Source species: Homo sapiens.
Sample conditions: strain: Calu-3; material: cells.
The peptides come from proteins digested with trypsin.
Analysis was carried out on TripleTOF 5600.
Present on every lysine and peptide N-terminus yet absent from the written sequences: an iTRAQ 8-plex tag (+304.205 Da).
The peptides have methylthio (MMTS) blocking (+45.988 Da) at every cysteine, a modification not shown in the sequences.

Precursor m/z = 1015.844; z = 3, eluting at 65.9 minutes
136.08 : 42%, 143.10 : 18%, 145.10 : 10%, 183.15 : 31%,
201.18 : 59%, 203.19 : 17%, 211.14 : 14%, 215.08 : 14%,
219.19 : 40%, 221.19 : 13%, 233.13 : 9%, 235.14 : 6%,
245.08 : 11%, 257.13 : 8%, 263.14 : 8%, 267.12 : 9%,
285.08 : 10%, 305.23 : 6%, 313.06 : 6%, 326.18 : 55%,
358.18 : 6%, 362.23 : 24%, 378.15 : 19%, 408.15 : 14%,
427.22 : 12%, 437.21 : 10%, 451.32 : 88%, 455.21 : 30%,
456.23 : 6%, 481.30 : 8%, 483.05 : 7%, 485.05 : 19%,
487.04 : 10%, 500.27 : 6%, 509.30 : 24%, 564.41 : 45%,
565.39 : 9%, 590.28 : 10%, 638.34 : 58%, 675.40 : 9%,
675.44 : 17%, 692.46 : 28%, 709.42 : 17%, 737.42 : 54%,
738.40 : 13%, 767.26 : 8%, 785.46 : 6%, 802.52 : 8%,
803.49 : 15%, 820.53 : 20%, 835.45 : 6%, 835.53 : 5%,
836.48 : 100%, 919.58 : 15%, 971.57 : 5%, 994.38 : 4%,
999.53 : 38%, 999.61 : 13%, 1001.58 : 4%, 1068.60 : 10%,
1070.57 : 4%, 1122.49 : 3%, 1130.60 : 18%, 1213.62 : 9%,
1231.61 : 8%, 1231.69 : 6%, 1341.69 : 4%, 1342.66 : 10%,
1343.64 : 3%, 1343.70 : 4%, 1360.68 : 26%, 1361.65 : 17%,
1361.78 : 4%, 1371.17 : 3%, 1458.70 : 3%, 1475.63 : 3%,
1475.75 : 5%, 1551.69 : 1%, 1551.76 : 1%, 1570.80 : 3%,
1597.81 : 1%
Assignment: GFEVVYMTEPIDEYCVQQLK
Confidence: 99%
Modified residues: only the fixed ones | Matched intensity: 55% | Bond coverage: 15 of 19 | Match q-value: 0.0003 | Order not shown by the fragments: T8-E9, P10-I11, D12-Y14
Annotation:
136.08 Imm-Y
235.14 VY-CO internal
245.08 DE internal
263.14 VY internal
362.23 b1
451.32 y1
455.21 EPID internal
481.30 a2
509.30 b2
564.41 y2
638.34 b3
675.44 y3-NH3
692.46 y3
709.42 a4
737.42 b4
803.49 y4-NH3
820.53 y4
836.48 b5
919.58 y5
999.53 b6
1068.60 y6
1130.60 b7
1213.62 b8-H2O
1342.66 y19++
1343.64 y8-NH3
1360.68 b9
1458.70 y9-NH3
1570.80 b11